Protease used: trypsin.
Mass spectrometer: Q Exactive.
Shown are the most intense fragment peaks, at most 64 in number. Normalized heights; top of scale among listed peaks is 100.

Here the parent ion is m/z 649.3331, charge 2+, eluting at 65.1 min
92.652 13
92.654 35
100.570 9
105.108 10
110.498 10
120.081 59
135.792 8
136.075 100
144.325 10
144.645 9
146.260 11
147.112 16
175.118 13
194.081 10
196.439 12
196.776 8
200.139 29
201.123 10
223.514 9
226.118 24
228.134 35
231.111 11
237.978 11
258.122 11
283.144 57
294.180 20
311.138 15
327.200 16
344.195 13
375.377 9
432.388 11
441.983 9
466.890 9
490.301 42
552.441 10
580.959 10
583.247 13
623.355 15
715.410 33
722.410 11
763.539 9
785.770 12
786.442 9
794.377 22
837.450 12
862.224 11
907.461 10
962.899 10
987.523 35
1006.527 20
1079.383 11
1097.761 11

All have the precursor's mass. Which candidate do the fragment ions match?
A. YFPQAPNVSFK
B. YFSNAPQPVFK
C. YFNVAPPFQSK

Answer B: YFSNAPQPVFK.

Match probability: 99%
Marked peaks:
136.08,immonium Y
120.08,immonium F
283.14,a_2
490.30,y_4
987.52,y_9
715.41,y_6
226.12,PQ internal
294.18,y_2
147.11,y_1
311.14,b_2
344.20,PVF internal
583.25,b_5
786.44,y_7